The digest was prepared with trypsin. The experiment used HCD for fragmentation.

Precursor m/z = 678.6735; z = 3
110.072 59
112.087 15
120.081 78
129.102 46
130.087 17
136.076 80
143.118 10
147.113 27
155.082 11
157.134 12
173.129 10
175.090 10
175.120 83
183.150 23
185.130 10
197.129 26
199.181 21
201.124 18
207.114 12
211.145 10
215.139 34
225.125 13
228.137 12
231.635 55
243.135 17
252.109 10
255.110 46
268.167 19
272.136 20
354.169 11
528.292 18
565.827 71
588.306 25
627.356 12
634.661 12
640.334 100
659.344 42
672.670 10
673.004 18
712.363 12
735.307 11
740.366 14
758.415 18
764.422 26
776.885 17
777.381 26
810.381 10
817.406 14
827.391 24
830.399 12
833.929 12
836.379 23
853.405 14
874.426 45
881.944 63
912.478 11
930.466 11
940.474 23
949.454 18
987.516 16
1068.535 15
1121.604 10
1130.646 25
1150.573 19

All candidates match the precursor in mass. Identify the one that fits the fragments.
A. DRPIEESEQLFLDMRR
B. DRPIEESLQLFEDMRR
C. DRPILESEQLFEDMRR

Answer: B, DRPIEESLQLFEDMRR. Totals of matched b and y ions: 9 for A, 12 for B and 9 for C.

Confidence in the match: secure
Fragment assignments: imm(R-17) (112.087) | imm(F) (120.081) | y1 (175.120) | y3^2+ (231.635) | b2-17 (255.110) | b2 (272.136) | y15^3+ (640.334) | prec-18^3+ (672.670) | prec-17^3+ (673.004) | y11^2+ (712.363) | b6 (740.366) | y12^2+ (776.885) | y12^2+ isotope (777.381) | b7 (827.391) | y6-17 (836.379) | y6 (853.405) | y14^2+ (881.944) | a8 (912.478) | b15^2+ (930.466) | b8 (940.474) | y7-17 (949.454) | b9 (1068.535)